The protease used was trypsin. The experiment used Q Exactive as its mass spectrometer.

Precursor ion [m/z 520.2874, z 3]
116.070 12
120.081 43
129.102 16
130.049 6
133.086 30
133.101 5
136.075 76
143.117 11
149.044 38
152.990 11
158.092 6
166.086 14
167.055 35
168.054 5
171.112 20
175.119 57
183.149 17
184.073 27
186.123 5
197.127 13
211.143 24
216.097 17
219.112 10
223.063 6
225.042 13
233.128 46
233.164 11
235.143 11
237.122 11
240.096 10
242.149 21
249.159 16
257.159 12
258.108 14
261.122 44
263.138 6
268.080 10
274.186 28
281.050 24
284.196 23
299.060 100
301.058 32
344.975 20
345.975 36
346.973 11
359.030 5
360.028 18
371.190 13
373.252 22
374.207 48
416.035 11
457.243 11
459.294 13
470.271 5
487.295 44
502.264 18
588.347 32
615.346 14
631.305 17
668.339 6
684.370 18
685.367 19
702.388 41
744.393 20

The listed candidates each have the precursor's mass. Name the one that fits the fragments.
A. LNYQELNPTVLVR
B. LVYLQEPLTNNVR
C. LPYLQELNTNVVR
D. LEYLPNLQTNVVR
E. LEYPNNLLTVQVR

The answer is C. Per candidate, the matched b and y ions number 2 for A, 3 for B, 10 for C, 5 for D and 2 for E.

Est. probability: 0.99
Peak annotations: 136.075 [Imm-Y] | 175.119 [y1] | 374.207 [b3] | 487.295 [b4] | 702.388 [y6] | 588.347 [y5] | 274.186 [y2] | 211.143 [b2] | 373.252 [y3] | 744.393 [b6] | 685.367 [y6-NH3] | 502.264 [int. PYLQ] | 684.370 [y6-H2O] | 631.305 [int. PYLQE] | 183.149 [a2] | 615.346 [b5] | 371.190 [int. LQE] | 459.294 [a4] | 257.159 [y2-NH3] | 158.092 [y1-NH3] | 470.271 [y4-NH3]